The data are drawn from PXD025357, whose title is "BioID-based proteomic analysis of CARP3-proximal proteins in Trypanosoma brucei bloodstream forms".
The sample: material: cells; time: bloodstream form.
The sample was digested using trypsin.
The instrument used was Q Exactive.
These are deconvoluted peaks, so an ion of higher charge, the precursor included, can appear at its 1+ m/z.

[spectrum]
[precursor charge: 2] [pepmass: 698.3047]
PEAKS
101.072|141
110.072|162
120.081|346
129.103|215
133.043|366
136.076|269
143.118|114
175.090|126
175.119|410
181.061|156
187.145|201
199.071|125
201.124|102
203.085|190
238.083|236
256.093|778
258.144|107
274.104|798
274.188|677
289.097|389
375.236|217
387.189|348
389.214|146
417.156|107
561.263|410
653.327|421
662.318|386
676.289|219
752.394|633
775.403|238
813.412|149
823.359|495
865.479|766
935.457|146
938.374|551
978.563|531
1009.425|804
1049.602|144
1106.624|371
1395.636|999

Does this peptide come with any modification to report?
Modified: yes (acetylation on the N-terminus).

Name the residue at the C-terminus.
R (arginine).

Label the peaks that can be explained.
120.081 -> imm F, 175.119 -> y1, 199.071 -> b2-H2O, 256.093 -> b3-H2O, 258.144 -> internal SGL, 274.104 -> b3, 274.188 -> y2, 387.189 -> b4, 389.214 -> y3, 561.263 -> y5, 676.289 -> y6, 823.359 -> y7, 1009.425 -> y9

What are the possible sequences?
- [Acetyl]-SSGLADFDGDDVR	very high